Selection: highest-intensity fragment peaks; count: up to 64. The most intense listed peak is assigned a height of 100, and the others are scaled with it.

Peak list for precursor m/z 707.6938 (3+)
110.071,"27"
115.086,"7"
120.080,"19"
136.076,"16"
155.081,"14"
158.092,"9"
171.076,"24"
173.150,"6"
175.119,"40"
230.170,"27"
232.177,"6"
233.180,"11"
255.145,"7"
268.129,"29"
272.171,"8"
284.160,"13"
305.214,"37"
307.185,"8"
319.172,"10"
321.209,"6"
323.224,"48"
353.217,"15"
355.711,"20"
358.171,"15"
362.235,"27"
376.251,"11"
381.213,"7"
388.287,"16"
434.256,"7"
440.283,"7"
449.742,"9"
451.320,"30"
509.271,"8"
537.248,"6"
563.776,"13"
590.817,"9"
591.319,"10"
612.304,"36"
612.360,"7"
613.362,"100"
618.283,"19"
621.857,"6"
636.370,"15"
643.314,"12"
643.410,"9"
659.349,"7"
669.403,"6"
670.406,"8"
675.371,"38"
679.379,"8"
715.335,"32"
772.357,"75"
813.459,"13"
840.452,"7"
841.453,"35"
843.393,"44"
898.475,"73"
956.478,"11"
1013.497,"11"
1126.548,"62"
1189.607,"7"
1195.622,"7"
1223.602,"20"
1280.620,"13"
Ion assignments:
| m/z | ion |
|---|---|
| 175.119 | y1+ +R |
| 319.172 | y3+ +SG |
| 618.283 | y6+ +P[+15.9949]GE |
| 715.335 | y7+ +P |
| 358.171 | y7++ |
| 772.357 | y8+ +G |
| 843.393 | y9+ +A |
| 956.478 | y10+ +L |
| 1013.497 | y11+ +G |
| 1126.548 | y12+ +P[+15.9949] |
| 563.776 | y12++ |
| 1223.602 | y13+ +P |
| 612.304 | y13++ |
| 1280.620 | y14+ +G |
| 362.235 | b1+ +[+304.2071]-G |
| 613.362 | b4+ +PPG |
| 841.453 | b6+ +PM |
| 898.475 | b7+ +G |
| 158.092 | y1-NH3+ |
| 813.459 | a6+ |
| 155.081 | int PG |
| 171.076 | int P[+15.9949]G |
| 268.129 | int GPP[+15.9949] |
| 284.160 | int P[+15.9949]GL |
| 381.213 | int PP[+15.9949]GL |
| 509.271 | int PP[+15.9949]GLAG |
| 537.248 | int PPGPMG |
| 305.214 | intact tag |
Putative peptide: [+304.2071]-GPPGPMGPP[+15.9949]GLAGPP[+15.9949]GESGR - likely, 75%

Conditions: In terms of species, the sample is from Homo sapiens. Digested with trypsin. Acquired on Orbitrap Exploris 480 with HCD.